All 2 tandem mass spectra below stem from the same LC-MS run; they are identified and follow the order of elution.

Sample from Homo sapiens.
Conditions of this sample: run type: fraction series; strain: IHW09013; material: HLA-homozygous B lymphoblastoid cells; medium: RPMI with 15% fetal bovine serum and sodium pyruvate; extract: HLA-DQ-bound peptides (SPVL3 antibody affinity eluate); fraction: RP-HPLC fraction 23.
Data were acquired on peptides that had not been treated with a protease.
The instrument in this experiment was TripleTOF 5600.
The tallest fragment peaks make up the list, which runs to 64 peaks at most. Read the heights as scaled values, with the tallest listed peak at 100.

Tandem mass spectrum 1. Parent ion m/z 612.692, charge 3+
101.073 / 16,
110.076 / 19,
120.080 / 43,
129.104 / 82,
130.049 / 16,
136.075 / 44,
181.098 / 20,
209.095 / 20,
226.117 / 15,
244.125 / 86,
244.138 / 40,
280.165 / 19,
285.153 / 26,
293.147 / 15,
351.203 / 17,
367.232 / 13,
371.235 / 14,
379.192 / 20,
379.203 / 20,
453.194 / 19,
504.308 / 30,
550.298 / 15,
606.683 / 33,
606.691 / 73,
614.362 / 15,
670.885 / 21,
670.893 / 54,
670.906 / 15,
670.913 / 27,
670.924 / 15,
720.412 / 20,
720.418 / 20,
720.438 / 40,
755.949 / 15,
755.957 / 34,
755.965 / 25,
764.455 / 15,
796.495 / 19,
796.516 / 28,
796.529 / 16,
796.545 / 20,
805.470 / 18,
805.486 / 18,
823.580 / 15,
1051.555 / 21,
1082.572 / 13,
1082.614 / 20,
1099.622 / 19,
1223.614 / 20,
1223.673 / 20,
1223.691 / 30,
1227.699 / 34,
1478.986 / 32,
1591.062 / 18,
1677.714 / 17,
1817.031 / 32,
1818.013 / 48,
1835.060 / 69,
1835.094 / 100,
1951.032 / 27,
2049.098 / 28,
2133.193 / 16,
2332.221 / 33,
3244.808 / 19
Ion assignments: 1099.622 y10 | 1227.699 y11 +K | 614.362 y11(2+) | 670.893 y12(2+) +L | 720.438 y13(2+) +V | 755.949 y14(2+) +A | 805.486 y15(2+) +V | 1082.572 y10-17 | 209.095 b2-18 | 379.203 b4-18 | 606.691 precursor-18(3+)
Proposed sequence: EPVAVLKANRVWGALRG
Est. probability: 0.90
Theoretical neutral mass: 1835.0530 Da
Intensity explained: 18%

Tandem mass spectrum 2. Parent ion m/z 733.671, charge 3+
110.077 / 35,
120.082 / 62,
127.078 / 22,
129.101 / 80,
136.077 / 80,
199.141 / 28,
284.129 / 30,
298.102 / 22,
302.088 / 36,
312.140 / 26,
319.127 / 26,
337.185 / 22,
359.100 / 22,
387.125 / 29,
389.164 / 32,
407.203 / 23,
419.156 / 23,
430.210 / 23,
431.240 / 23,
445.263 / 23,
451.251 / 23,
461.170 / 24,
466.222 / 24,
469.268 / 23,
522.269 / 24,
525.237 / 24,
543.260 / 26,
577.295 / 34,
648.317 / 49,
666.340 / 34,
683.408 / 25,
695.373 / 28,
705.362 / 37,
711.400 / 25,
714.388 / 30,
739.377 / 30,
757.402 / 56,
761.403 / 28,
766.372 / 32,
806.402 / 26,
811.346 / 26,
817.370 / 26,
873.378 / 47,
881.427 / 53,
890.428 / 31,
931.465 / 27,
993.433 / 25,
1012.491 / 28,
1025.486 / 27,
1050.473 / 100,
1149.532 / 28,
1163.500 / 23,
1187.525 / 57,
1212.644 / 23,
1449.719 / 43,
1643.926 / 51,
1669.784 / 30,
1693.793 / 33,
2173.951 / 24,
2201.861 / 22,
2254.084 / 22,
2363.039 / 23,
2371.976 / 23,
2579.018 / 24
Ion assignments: 648.317 y6 | 761.403 y7 +L | 890.428 y8 +E | 993.433 y9 +C | 1050.473 y10 +G | 1187.525 y11 +H | 881.427 b8 | 1149.532 b10 +MH | 120.082 imm. F
Proposed sequence: AGSHTLQWMHGCELGPDGRF
Est. probability: 0.90
Theoretical neutral mass: 2197.9786 Da
Intensity explained: 21%